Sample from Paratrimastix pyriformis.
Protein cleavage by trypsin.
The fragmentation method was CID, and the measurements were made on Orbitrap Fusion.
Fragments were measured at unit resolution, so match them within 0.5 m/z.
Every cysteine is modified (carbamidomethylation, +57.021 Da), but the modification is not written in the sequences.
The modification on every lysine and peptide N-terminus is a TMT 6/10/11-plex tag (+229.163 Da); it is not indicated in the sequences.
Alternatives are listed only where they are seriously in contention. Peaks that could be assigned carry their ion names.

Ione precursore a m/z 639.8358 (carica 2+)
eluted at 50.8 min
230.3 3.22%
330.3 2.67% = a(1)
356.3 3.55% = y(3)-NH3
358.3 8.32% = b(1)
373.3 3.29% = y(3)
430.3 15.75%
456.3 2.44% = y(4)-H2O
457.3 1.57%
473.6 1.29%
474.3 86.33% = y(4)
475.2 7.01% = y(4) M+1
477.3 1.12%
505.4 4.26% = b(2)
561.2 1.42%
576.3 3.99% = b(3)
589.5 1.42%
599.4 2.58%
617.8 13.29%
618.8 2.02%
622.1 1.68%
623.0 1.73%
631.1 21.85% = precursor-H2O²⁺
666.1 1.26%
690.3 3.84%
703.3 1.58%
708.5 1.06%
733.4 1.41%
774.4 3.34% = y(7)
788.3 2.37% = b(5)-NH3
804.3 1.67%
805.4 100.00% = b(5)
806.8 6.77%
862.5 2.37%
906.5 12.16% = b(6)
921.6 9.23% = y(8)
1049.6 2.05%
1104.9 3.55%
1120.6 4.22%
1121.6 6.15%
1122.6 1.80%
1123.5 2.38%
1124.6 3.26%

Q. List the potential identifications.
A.
#1 QFANDTPTR: 99%

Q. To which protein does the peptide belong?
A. Glutaminase A (PAPYR_4130, A0ABQ8UPV1), residues 639 to 647.

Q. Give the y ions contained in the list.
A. y3, y4, y7 and y8.

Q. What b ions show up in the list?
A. b1, b2, b3, b5 and b6.